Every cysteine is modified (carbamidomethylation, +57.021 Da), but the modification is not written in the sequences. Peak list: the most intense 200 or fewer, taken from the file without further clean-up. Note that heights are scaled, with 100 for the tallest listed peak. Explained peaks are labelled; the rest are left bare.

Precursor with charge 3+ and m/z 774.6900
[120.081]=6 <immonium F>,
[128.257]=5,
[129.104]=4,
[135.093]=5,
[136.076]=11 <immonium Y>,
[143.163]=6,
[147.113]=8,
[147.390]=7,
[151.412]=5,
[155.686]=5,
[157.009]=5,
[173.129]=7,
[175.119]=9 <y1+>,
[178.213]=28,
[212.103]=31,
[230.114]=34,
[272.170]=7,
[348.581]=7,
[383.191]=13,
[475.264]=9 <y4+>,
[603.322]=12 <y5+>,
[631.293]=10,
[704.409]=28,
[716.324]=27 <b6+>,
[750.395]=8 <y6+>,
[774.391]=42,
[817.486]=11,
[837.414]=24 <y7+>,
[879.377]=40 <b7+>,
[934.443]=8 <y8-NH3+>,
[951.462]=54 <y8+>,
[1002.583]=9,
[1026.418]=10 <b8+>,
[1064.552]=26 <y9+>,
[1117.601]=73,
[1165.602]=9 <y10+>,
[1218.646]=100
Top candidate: DRLSDEYM[Oxidation]MTLNSFQATQR
Confidence in the match: probable, 85%
Next best: DRLSDEYMM[Oxidation]TLNSFQATQR [outside chance, 15%]
The fragments leave the site open.
Molecular formula: C96H152N28O35S2 | Calculated mass: 2321.0416 Da | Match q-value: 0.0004 | Protein: Syntaxin-7 (LOC113505867, A0A7E5WVJ2) | Protein positions: 95-113 | Organism: Trichoplusia ni | Residues whose order the peaks leave open: D1-E6, A16-Q18

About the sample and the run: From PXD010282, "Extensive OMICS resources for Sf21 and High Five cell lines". The study's record names Spodoptera frugiperda and Trichoplusia ni. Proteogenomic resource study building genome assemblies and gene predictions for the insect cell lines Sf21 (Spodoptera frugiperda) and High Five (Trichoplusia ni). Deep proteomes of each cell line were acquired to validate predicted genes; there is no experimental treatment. Experimental condition: strain: High Five; material: cells; extract: tryptic peptides, high pH reversed-phase prefractionated; method: MaxQuant Andromeda peak list, HCD FTMS. Protein digestion was performed with trypsin. The peak lists were processed by MaxQuant, which moves fragments of known charge to their 1+ m/z.